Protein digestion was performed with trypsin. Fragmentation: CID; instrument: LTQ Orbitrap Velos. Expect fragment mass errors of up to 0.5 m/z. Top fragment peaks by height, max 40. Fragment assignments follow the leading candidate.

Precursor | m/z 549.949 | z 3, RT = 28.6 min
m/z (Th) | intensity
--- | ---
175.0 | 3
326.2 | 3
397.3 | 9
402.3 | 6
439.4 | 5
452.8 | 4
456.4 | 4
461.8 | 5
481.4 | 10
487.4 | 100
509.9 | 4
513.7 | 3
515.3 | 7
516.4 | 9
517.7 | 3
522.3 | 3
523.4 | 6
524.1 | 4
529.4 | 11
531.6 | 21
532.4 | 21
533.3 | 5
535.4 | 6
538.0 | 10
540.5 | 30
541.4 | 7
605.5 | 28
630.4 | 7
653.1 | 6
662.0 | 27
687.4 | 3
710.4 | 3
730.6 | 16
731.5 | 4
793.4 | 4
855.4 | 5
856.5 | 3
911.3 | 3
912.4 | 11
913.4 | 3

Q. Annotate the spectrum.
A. 175.0 = y1 | 326.2 = b3 | 397.3 = y6(2+) | 402.3 = y3 | 439.4 = b4 | 452.8 = y7-18(2+) | 461.8 = y7(2+) | 481.4 = y12-18(3+) | 487.4 = y12(3+) | 509.9 = b9(2+) | 515.3 = y4 | 516.4 = y13(3+) | 522.3 = b5-18 | 540.5 = b5 | 541.4 = b5 M+1 | 605.5 = y10(2+) | 630.4 = y5 | 662.0 = y11(2+) | 730.6 = y12(2+) | 793.4 = y6 | 855.4 = b8 | 856.5 = b8 M+1

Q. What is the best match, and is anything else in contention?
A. TSHLTGEEYDIVKR
Estimated confidence: high

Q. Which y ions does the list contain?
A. y1, y3, y4, y5, y6, y7, y10, y11, y12 and y13.

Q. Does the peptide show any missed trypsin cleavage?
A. 1, after K13.

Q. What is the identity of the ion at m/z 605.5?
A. That peak, m/z 605.5, is y10(2+): the last 10 residues (TGEEYDIVKR), charge 2+.